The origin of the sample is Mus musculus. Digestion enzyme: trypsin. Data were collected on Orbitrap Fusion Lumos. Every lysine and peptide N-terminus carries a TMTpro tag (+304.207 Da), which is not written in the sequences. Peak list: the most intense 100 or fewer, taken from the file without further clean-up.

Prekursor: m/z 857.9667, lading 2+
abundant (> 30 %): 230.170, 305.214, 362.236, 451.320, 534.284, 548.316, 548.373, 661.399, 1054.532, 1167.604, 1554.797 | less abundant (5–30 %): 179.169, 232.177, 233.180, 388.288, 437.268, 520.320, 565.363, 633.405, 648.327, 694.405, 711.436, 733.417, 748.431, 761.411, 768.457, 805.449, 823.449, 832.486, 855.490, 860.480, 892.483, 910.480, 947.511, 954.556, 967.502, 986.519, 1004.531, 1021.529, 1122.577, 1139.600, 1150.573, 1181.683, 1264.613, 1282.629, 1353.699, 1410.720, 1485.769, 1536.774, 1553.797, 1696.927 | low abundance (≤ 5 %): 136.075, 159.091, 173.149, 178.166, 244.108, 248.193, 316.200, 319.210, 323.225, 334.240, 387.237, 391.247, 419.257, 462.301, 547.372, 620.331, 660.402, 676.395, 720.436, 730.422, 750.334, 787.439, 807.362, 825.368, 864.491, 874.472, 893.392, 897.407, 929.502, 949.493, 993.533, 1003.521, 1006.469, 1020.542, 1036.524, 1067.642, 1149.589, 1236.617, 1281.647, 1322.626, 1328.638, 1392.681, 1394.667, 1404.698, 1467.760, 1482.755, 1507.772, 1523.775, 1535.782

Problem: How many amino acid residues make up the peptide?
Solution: 10 amino acid residues.

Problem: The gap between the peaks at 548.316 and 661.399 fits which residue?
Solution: Delta = 113.083; match: leucine or isoleucine (L/I) (residue mass 113.084).

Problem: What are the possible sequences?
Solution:
1) GWISGSEENK, probability 99%

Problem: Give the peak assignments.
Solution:
immonium W	159.091
intact tag	305.214
a1+	334.240
b1+	362.236
y1+	451.320
a2+	520.320
b2+	548.316
y2+	565.363
a3+	633.405
b3+	661.399
y3-H2O+	676.395
y3+	694.405
a4+	720.436
b4-H2O+	730.422
b4+	748.431
b5-H2O+	787.439
b5+	805.449
y4+	823.449
a6+	864.491
b6-H2O+	874.472
b6+	892.483
y5+	910.480
y6-H2O+	949.493
y6+	967.502
a7+	993.533
b7-H2O+	1003.521
b7+	1021.529
y7-H2O+	1036.524
y7+	1054.532
a8+	1122.577
b8+	1150.573
a9+	1236.617
b9+	1264.613
y9+	1353.699

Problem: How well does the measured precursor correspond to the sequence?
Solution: By calculation the m/z is 857.9664, which means an error of +0.3 ppm.

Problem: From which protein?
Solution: Myoferlin (Myof, Q69ZN7), residues 1806 to 1815.